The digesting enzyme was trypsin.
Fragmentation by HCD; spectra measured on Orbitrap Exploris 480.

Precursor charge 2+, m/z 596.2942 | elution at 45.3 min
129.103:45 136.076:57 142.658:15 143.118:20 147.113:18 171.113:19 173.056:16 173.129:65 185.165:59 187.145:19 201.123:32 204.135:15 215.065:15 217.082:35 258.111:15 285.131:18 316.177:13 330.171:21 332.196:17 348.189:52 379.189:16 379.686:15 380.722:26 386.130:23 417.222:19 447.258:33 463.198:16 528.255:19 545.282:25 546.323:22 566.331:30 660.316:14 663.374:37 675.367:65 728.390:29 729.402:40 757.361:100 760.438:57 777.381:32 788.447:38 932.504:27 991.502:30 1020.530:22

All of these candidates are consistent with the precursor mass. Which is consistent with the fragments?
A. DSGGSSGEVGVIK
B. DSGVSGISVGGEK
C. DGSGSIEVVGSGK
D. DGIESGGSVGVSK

C. For the b and y ions, the match counts are 3 for A, 3 for B, 9 for C and 2 for D.

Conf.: high
Peak annotations:
* 147.113 = y1
* 204.135 = y2
* 348.189 = y4
* 447.258 = y5
* 546.323 = y6
* 675.367 = y7
* 788.447 = y8
* 932.504 = y10
* 173.056 = b2
* 129.103 = y1-H2O
* 386.130 = b5-H2O